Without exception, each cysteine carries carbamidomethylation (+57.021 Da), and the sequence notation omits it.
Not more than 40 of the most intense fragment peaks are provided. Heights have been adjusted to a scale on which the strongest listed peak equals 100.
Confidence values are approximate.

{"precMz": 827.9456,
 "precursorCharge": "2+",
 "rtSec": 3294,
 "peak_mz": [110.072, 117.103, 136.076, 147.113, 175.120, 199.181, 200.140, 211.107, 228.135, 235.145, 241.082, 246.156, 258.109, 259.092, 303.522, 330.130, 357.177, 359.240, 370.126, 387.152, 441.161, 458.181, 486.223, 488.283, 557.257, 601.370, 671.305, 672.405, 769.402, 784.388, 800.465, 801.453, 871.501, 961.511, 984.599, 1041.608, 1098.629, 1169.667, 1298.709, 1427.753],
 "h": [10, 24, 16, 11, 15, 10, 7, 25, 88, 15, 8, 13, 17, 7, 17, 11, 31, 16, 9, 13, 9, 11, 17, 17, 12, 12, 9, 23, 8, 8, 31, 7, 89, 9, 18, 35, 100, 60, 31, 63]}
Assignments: 175.12 -> y1 +R, 246.16 -> y2 +A, 359.24 -> y3 +L, 488.28 -> y4 +E, 601.37 -> y5 +L, 672.41 -> y6 +A, 800.47 -> y7 +Q, 871.50 -> y8 +A, 1041.61 -> y10 +GI, 1098.63 -> y11 +G, 1169.67 -> y12 +A, 1298.71 -> y13 +E, 1427.75 -> y14 +E, 228.14 -> b2 +VQ, 357.18 -> b3 +E, 486.22 -> b4 +E, 557.26 -> b5 +A, 671.31 -> b7 +GG, 784.39 -> b8 +I, 769.40 -> y15-H2O²⁺, 211.11 -> b2-NH3, 200.14 -> a2, 241.08 -> int. EE-H2O, 258.11 -> int. QE, 259.09 -> int. EE, 330.13 -> int. EEA, 387.15 -> int. QEE
Possible sequences:
1. VQEEAGGIAQALELAR - 0.99
Chemical formula: C70H119N21O25; Monoisotopic mass: 1653.8686 Da; Error: +4.9 ppm; Cleavages seen: 14 of 15; Residues whose order the peaks leave open: V1-Q2

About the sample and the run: This sample is of Cohnella sp. origin. Recorded for this sample: strain: 56 VKM B-36720; genome: JAZDQE000000000; material: culture supernatant (secretome); extract: in-gel tryptic digest. Protease: trypsin. Instrument: Q Exactive HF; fragmentation: HCD.